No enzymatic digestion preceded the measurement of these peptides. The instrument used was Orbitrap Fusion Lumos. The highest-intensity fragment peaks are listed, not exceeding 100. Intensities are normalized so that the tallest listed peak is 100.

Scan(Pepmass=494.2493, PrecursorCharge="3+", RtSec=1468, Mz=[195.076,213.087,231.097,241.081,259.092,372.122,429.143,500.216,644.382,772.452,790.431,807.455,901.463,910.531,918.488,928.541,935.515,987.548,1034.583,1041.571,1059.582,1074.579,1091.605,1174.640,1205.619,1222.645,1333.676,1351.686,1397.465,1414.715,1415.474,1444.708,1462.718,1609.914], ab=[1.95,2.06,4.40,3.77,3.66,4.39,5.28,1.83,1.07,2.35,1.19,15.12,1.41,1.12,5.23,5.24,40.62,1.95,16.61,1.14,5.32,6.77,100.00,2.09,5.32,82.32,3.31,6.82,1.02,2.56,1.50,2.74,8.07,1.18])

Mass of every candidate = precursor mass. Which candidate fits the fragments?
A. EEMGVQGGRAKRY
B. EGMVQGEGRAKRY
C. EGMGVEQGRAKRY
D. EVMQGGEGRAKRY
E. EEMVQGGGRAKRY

A
Matched ions (b and y): 7 for A, 1 for B, 1 for C, 1 for D and 5 for E.

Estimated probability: 0.99
Peak annotations: 807.455 = y7; 935.515 = y8; 1034.583 = y9; 1091.605 = y10; 1222.645 = y11; 1351.686 = y12; 259.092 = b2; 790.431 = y7-NH3; 918.488 = y8-NH3; 1074.579 = y10-NH3; 1205.619 = y11-NH3; 1333.676 = y12-H2O; 241.081 = b2-H2O; 372.122 = b3-H2O; 429.143 = b4-H2O; 231.097 = a2